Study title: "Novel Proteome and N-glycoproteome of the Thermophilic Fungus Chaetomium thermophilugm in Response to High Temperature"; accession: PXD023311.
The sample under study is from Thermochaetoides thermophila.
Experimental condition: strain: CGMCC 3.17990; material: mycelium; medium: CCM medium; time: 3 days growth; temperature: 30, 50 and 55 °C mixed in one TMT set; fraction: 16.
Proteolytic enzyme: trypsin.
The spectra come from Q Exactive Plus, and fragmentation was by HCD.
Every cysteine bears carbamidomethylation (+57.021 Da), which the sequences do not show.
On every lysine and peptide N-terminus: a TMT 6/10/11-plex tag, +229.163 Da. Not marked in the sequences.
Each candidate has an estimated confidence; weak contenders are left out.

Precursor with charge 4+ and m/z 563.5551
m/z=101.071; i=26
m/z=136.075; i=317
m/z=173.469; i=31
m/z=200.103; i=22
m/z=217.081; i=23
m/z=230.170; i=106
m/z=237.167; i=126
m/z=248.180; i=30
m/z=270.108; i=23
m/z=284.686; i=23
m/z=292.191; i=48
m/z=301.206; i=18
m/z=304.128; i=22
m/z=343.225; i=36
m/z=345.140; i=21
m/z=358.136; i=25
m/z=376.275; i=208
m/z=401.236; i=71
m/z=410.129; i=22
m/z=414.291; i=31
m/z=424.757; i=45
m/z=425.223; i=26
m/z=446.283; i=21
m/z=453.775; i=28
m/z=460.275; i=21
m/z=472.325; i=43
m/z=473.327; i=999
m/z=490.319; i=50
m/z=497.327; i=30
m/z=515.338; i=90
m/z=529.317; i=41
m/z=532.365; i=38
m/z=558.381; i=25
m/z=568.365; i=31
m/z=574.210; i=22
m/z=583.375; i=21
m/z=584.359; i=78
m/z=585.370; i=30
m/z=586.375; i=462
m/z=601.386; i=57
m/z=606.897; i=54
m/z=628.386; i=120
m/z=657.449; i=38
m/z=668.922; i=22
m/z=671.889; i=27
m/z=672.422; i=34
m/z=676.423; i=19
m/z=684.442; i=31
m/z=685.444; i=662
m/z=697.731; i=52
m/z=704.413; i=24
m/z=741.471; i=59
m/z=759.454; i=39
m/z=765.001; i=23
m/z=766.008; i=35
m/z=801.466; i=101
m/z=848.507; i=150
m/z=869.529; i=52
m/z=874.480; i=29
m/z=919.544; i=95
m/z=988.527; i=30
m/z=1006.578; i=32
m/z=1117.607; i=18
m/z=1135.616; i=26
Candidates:
1. ALTAVYASEQNDSAQPK, near certain
Molecular formula: C92[13C]8H161N23[15N]2O33
Monoisotopic mass: 2250.1898 Da
Precursor mass error: +0.7 ppm
Protein's organism: Chaetomium thermophilum
Neutral mass: 2250.191 Da
Residues the ladder does not order: none
Labelled peaks:
* 101.071 = immonium Q
* 136.075 = immonium Y
* 200.103 = internal-AQ
* 217.081 = internal-SE
* 230.170 = tag ion
* 237.167 = y2²⁺
* 301.206 = b1
* 345.140 = internal-SEQ
* 358.136 = internal-QND
* 376.275 = y1
* 414.291 = b2
* 473.327 = y2
* 497.327 = b3-H2O
* 515.338 = b3
* 558.381 = a4
* 568.365 = b4-H2O
* 583.375 = y3-H2O
* 584.359 = y3-NH3
* 586.375 = b4
* 601.386 = y3
* 657.449 = a5
* 672.422 = y4
* 685.444 = b5
* 759.454 = y5
* 848.507 = b6
* 874.480 = y6
* 919.544 = b7
* 988.527 = y7
* 1006.578 = b8
* 1117.607 = b9-H2O
* 1135.616 = b9